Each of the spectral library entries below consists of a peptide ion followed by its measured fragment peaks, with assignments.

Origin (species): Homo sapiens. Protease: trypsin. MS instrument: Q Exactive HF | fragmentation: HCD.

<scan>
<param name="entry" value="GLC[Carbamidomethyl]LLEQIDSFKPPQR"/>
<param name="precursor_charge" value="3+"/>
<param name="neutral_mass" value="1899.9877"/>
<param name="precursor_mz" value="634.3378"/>
<peak_mz>133.0431 136.0758 143.1180 147.1130 155.1177 159.0918 161.0375 171.1131 175.1193 183.1129 183.1490 197.1281 199.1809 201.1052 207.1133 214.1552 215.1389 217.1328 227.1754 228.1348 229.1186 233.1643 237.1238 240.0972 240.1344 242.1496 243.1331 245.1277 246.1273 246.1526 249.1597 258.1086 258.1451 265.1176 274.1219 303.1482 325.1868 331.1432 340.2030 341.1816 345.2239 353.1798 353.2179 356.2201 357.1777 371.1925 387.2054 391.6995 400.2309 430.2403 437.2513 443.2607 444.2240 480.2572 484.2781 487.2480 487.7536 497.2830 516.2506 544.2969 573.2632 584.3754 599.3149 599.8162 608.3311 625.3757 627.2776 644.3098 646.3327 655.3409 660.3628 663.8445 668.3389 669.3734 672.8488 711.8768 729.3903 731.4217 732.4464 747.3799 772.4459 773.4348 785.9382 786.4315 801.4190 845.5297 859.4771 865.9524 866.4535 894.4486 957.4835 974.5049 991.5053 1087.5903 1198.6171 1215.6554 1216.6428 1326.6836 1344.6989 1457.7719</peak_mz>
<ab>30 12 27 2 2 2 2 8 12 4 2 4 7 2 2 5 6 6 5 2 2 2 4 6 14 2 8 7 31 2 5 8 2 2 15 4 2 22 2 2 6 4 6 2 2 14 12 2 10 3 2 2 5 9 4 2 6 100 2 4 2 7 7 9 6 17 2 5 5 2 2 9 2 2 18 2 20 6 7 13 13 4 8 9 2 5 31 2 4 10 2 43 15 22 2 9 4 2 8 4</ab>
<ann>"imm(C(cam))" "" "a2" "" "" "" "" "b2" "y1" "" "" "" "internal LL-CO" "" "" "internal QI-CO" "internal LE-CO" "" "internal LL" "" "internal ID" "" "" "internal EQ-H2O" "" "internal QI" "internal LE" "" "internal LC[Carbamidomethyl]-CO" "" "" "internal EQ" "" "" "internal LC[Carbamidomethyl]" "a3" "" "b3" "" "" "" "internal LEQ-H2O" "" "internal LLE" "internal QID" "internal LEQ" "internal LC[Carbamidomethyl]L" "" "y3" "y7++" "" "" "b4" "y4-NH3" "internal LLEQ" "" "y8++" "y4" "internal C[Carbamidomethyl]LLE" "y9++" "" "" "y10-H2O++" "y10-NH3++" "y10++" "y5" "" "" "" "" "" "y11-H2O++" "b6-H2O" "" "y11++" "" "y12++" "" "" "" "y6" "" "y13++" "" "" "" "y7" "y14++" "" "" "y8-NH3" "y8" "" "y9" "y10-NH3" "y10" "" "y11-H2O" "y11" "y12"</ann>
</scan>
Confidence in the match: almost certain

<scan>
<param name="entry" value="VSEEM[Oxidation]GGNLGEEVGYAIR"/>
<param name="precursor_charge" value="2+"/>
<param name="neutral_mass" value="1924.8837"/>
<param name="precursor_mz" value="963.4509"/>
<peak_mz>136.0759 147.1128 159.1132 169.0973 175.1189 181.0972 187.1079 213.0865 217.0819 259.0951 268.1296 277.0857 288.2029 292.1302 298.1388 316.1494 346.1238 359.2390 388.1182 427.1819 440.1776 445.1919 487.1603 493.1577 517.2968 522.3046 553.2629 579.3250 600.2444 670.3627 678.3939 701.0435 707.0755 709.3567 729.2911 735.3396 738.3997 753.9633 770.7347 774.5927 776.9257 784.4153 788.9687 797.4914 798.5273 804.3031 806.3727 806.8566 807.4352 811.4466 814.5096 816.0416 821.5070 822.3919 826.2133 838.4072 839.3804 841.4558 843.1200 852.6126 855.0226 861.4453 864.8915 866.5106 869.4156 872.1128 872.5987 874.1097 888.1774 895.8975 915.4080 919.4668 931.9473 933.4150 936.4804 940.4392 975.4806 987.3793 993.4998 1025.4722 1070.2314 1106.5846 1154.5667 1158.5571 1203.6178 1220.6327 1222.6169 1271.6416 1276.6934 1277.6506 1318.6375 1334.6675 1347.6857 1348.6573 1417.7113 1418.7080 1451.7086 1481.7006 1482.7168 1546.7814</peak_mz>
<ab>7 3 5 5 20 6 5 3 7 4 3 9 8 3 12 4 9 17 10 3 13 7 4 6 6 7 6 50 3 6 25 4 5 3 3 9 3 6 5 6 3 8 4 3 8 3 5 6 29 3 7 4 6 5 5 7 9 9 5 6 7 3 5 5 3 3 5 9 4 3 5 9 5 7 19 3 8 5 100 3 4 34 5 8 5 19 6 3 3 21 6 52 3 3 12 12 5 6 8 4</ab>
<ann>"imm(Y)" "" "a2" "b2-H2O" "y1" "" "b2" "" "internal SE" "" "" "internal EM[Oxidation]" "y2" "internal GYA" "b3-H2O" "b3" "internal SEE" "y3" "" "b4-H2O" "" "b4" "" "internal SEEM[Oxidation]" "" "y4" "" "y5" "" "" "y6" "" "" "" "" "" "" "" "" "" "" "" "" "" "" "" "" "" "y7" "" "" "" "" "" "" "" "" "" "" "" "" "" "" "" "" "" "" "" "" "" "" "" "" "" "y8" "" "y9-H2O" "" "y9" "" "" "y10" "" "" "" "y11" "" "" "" "y12" "" "y13" "" "" "y14-CH4SO" "y14-CH4SO isotope" "" "y14" "" ""</ann>
</scan>
Confidence in the match: almost certain

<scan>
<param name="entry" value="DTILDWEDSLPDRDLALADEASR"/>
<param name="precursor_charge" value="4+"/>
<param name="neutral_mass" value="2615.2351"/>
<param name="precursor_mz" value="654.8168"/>
<peak_mz>185.0561 185.1287 187.0709 189.0869 199.0712 199.1805 217.0820 245.0767 245.1245 262.1508 274.1186 284.1024 284.1607 300.1554 302.1133 302.1700 312.1553 314.0978 330.1661 333.1879 342.2026 369.1854 387.2016 414.1324 415.1974 431.1548 443.2523 444.2134 462.2308 467.1859 484.2144 540.2655 544.2390 546.1846 558.2789 559.2521 560.2352 569.3038 577.2578 597.3018 608.8201 613.2712 630.2859 631.2748 640.3411 648.2944 659.2731 666.8383 668.3358 684.3387 705.8546 714.8569 726.3442 728.2820 744.3571 753.4274 761.3771 771.4009 781.4195 799.3570 814.9148 832.4107 841.3721 852.4531 863.4069 863.9175 868.4496 872.4275 912.4410 927.9487 928.4424 929.4293 936.9447 945.5096 967.4853 983.4755 1029.9951 1041.4833 1057.4471 1060.5110 1076.4507 1084.5188 1087.5087 1088.4961 1096.5198 1112.5220 1114.5052 1115.4907 1167.5979 1227.5704 1229.5083 1282.6497 1298.5973 1314.6119 1342.5873 1411.6827 1412.6680 1413.6299 1526.7128 1527.7091</peak_mz>
<ab>1 3 2 11 8 4 15 4 4 7 9 2 4 1 8 2 32 3 16 22 5 1 3 1 1 6 6 6 45 2 10 2 4 2 6 2 1 4 53 9 13 3 2 2 4 52 1 2 20 3 7 100 5 2 6 4 19 7 8 3 19 8 2 4 2 3 2 25 2 4 7 3 16 6 12 6 7 2 3 1 3 2 10 8 3 6 3 2 3 3 5 3 5 1 6 5 4 7 4 4</ab>
<ann>"" "internal LA" "internal AD" "a2" "b2-H2O" "" "b2" "internal ED" "y2-NH3" "y2" "internal DW-CO" "" "" "internal DLA" "internal DW" "a3" "b3-H2O" "" "b3" "y3" "internal ILD" "internal PDR" "" "" "internal LDW" "internal DWE" "b4" "y4-H2O" "y4" "" "internal PDRD" "b5-H2O" "internal LDWE" "internal DWED" "b5" "y5-H2O" "y5-NH3" "" "y5" "internal PDRDL" "y11++" "" "y6-H2O" "y6-NH3" "" "y6" "" "" "internal PDRDLA" "" "y13-H2O++" "y13++" "b6-H2O" "" "b6" "" "y7" "y14++" "" "" "y15++" "y8" "" "" "" "y16-NH3++" "" "y16++" "" "y17-H2O++" "b16++" "" "y17++" "y9" "" "" "y18++" "" "b9-H2O" "" "" "" "y19++" "" "" "" "" "" "" "" "" "" "" "y12-NH3" "" "y13-NH3" "" "" "" ""</ann>
</scan>
Confidence in the match: almost certain

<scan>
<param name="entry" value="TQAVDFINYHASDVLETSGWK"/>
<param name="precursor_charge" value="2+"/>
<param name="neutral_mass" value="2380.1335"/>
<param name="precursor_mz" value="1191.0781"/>
<peak_mz>175.1190 195.0765 211.1076 213.0861 214.1185 227.1023 229.1170 230.1136 301.1513 305.1583 312.1555 322.1871 329.1922 333.1911 343.1599 383.1926 390.2141 400.2178 401.2049 403.1970 477.2456 497.2344 506.2249 515.2430 517.2411 527.2430 534.2662 545.2474 546.2891 563.2472 566.3641 578.2938 586.7642 600.7637 617.2909 619.2922 643.3074 653.2902 657.3055 662.3156 678.2661 706.8486 707.3370 742.3588 742.8602 753.3628 757.3951 772.3845 787.3431 791.3541 792.3755 804.3890 820.4172 821.4346 824.3805 853.4105 869.4356 877.3846 919.4918 920.4830 921.4752 934.4600 978.4526 991.4658 992.4209 1030.4784 1034.5150 1040.9960 1052.4961 1063.4530 1064.4701 1076.5156 1121.5415 1127.2906 1131.5154 1147.5612 1152.8853 1161.5757 1173.5787 1182.5883 1183.0621 1193.5809 1200.5364 1260.5918 1261.6116 1329.6510 1330.6456 1332.6285 1462.6869 1463.6727 1492.6981 1562.7448 1590.7246 1606.7701 1719.8275 1720.8440 1866.8945 1867.9225 1981.9304 1982.9594</peak_mz>
<ab>13 2 7 2 7 4 3 28 27 2 3 100 3 3 7 6 9 8 3 3 9 6 7 8 21 14 9 3 3 5 3 20 11 24 2 2 8 2 20 6 8 11 22 9 9 2 3 7 3 7 3 3 8 5 2 3 58 3 7 3 2 3 3 2 3 3 8 6 3 18 7 8 16 3 3 5 3 7 18 10 9 12 8 7 3 24 25 5 6 6 14 6 3 23 9 10 5 3 7 10</ab>
<ann>"" "" "" "b2-NH3" "" "" "" "b2" "b3" "" "" "" "" "y2" "" "b4-NH3" "y3" "b4" "" "" "y4" "b5-H2O" "" "b5" "" "" "" "" "" "" "" "y5" "b10-NH3++" "" "" "" "" "" "" "b6" "" "" "y6" "" "" "" "b7-H2O" "" "" "" "" "" "y7" "" "" "" "" "" "y8" "" "" "" "" "y17++" "" "" "y9" "y18++" "b9" "" "" "y19++" "y10" "" "" "" "" "" "" "" "" "" "" "b11" "" "y12" "y12 isotope" "" "" "" "y13" "" "" "y14" "y15" "y15 isotope" "y16" "" "y17" ""</ann>
</scan>
Confidence in the match: almost certain

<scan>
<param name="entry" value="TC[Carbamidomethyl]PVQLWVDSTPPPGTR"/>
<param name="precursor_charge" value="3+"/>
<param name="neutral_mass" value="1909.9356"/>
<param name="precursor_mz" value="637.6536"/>
<peak_mz>132.0811 136.0760 145.0971 159.0916 169.1336 171.0771 171.1126 173.1288 175.1190 187.0867 187.1074 195.1130 197.1286 201.1231 214.1548 215.1029 215.6229 224.1380 227.0487 227.1028 228.1346 234.0901 242.1496 258.1605 262.0855 264.1504 272.1754 284.1236 300.1716 312.6767 325.1868 357.1573 370.2101 384.1546 401.1797 410.2755 411.2056 413.2143 428.2306 429.2265 430.2413 438.2715 458.2064 467.2623 475.2298 485.2193 486.2086 509.2851 510.2674 527.2939 564.3121 568.2515 580.3588 586.2679 596.3575 607.3205 613.2986 624.3463 671.3534 681.3410 682.3295 699.3492 723.4177 725.4009 726.3951 772.3703 776.4016 812.4264 823.4045 840.4130 848.4637 855.4165 867.4188 883.4351 885.4293 891.4321 909.4454 920.4471 927.4513 982.5033 990.5016 1008.4960 1009.5159 1026.5173 1033.5479 1168.5416 1176.5731 1212.6007 1325.6860</peak_mz>
<ab>3 3 3 29 9 1 1 1 6 7 1 3 5 1 6 3 1 2 4 1 1 4 3 1 13 11 1 4 5 14 28 3 3 2 1 3 1 3 1 1 17 13 2 5 1 3 1 1 7 27 3 3 1 7 3 10 1 100 3 10 7 17 4 8 4 1 5 17 1 1 1 1 3 3 8 3 4 7 21 1 3 1 2 7 1 1 2 4 1</ab>
<ann>"" "" "" "imm(W)" "internal PV-CO" "" "" "" "y1" "" "internal VD-CO" "internal PP" "internal PV" "" "internal QL-CO" "internal VD" "y4++" "" "" "" "internal VQ" "a2" "internal QL" "" "b2" "y5++" "internal LW-CO" "" "internal LW" "y6++" "internal PVQ" "internal C[Carbamidomethyl]PV" "" "" "internal WVD" "" "" "y4-NH3" "internal QLW" "" "y4" "internal PVQL" "b4" "" "" "internal C[Carbamidomethyl]PVQ" "" "y5-H2O" "y5-NH3" "y5" "" "b5-H2O" "" "b5" "" "y6-NH3" "" "y6" "a6" "b6-H2O" "b6-NH3" "b6" "internal PVQLWV" "y7" "" "" "" "y8" "" "" "" "" "b7-H2O" "" "b7" "" "y9-H2O" "" "y9" "" "" "" "" "y10" "" "b10-H2O" "" "y11" "y12"</ann>
</scan>
Confidence in the match: almost certain